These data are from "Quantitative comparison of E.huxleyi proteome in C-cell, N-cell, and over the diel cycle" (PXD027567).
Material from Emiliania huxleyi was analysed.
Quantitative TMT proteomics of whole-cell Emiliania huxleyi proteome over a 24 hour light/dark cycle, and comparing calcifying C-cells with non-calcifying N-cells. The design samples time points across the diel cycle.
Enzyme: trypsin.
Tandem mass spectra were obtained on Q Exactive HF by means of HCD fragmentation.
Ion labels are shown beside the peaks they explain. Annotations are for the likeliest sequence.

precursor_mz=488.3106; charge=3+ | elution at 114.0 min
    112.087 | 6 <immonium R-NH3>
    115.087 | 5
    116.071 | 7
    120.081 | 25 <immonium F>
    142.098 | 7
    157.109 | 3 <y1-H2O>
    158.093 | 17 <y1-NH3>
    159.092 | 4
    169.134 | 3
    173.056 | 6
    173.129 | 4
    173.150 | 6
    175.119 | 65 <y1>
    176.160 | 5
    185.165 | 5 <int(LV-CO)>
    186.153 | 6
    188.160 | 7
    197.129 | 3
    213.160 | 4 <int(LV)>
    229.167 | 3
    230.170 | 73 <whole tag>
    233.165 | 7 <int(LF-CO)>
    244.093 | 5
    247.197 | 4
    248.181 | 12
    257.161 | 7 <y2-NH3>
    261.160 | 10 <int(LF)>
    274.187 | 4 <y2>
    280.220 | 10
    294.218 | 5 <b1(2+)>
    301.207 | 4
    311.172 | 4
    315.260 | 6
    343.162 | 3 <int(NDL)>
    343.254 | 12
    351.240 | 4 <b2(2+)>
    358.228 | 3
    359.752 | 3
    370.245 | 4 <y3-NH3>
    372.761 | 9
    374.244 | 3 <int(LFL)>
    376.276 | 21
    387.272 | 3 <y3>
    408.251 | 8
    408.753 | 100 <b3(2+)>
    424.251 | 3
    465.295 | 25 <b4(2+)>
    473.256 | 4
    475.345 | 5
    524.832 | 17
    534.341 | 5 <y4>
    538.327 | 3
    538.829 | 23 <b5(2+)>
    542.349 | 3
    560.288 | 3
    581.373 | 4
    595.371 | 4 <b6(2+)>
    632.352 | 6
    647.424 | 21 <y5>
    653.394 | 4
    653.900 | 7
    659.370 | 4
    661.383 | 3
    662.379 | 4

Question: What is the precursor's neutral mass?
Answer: 1461.910 Da. Working: subtract the proton mass 1.00728 from the m/z, then multiply by 3.

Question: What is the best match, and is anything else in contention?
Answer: [TMT6plex]-K[TMT6plex]NDLFLVR
Estimated probability: 99%

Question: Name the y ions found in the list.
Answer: y1, y2, y3, y4 and y5.

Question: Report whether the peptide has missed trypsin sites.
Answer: Missed cleavages: 1; C-terminal to K1.

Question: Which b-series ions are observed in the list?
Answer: b1, b2, b3, b4, b5 and b6.

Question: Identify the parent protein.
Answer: Cell division cycle protein 48 (EMIHUDRAFT_439359, R1B302), residues 142 to 149.